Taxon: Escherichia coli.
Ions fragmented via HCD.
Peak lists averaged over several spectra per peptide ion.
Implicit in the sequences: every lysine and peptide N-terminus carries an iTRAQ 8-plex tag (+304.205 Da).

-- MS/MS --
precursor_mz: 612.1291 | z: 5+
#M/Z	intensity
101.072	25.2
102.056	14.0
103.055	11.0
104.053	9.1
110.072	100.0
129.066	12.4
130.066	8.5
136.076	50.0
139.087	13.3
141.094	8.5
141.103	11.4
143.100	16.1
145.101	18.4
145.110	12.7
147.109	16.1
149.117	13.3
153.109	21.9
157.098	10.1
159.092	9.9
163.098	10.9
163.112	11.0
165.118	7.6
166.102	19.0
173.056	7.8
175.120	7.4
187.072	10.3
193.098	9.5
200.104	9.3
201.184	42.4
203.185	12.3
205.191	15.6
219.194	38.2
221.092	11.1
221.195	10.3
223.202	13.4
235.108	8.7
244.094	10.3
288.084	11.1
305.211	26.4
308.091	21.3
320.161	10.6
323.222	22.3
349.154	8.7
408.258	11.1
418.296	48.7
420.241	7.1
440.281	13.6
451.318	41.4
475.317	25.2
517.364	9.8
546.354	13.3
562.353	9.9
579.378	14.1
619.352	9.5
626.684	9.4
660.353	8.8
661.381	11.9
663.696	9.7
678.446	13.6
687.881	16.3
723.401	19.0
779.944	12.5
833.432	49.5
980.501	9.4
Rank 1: LGADGDFAQGYVIAHEVGHHVQK
Match probability: 99%
Other possibilities: nothing close
Modifications: only the fixed ones; Molecular formula: C123[13C]14H210N38[15N]2O39; Explained intensity: 58%; Bond coverage: 15 of 22; Source protein: Uncharacterized protein YpfJ (ypfJ, P64429); Location: 153-175
Peaks accounted for:
101.07  imm Q
102.06  imm E
110.07  imm H
129.07  int(GA)
136.08  imm Y
157.10  int(VG)
173.06  int(DG)
187.07  int(AD)
193.10  int(GY-CO)
200.10  int(AQ)
221.09  int(GY)
244.09  int(GAD)
288.08  int(DGD)
305.21  cleaved tag
320.16  int(GYV)
349.15  int(QGY)
408.26  y4^2+
418.30  b1
451.32  y1
475.32  b2
546.35  b3
562.35  y2-NH3
579.38  y2
619.35  y8^2+
626.68  y14^3+
661.38  b4
678.45  y3
687.88  y9^2+
723.40  y10^2+
779.94  y11^2+
833.43  b6
980.50  b7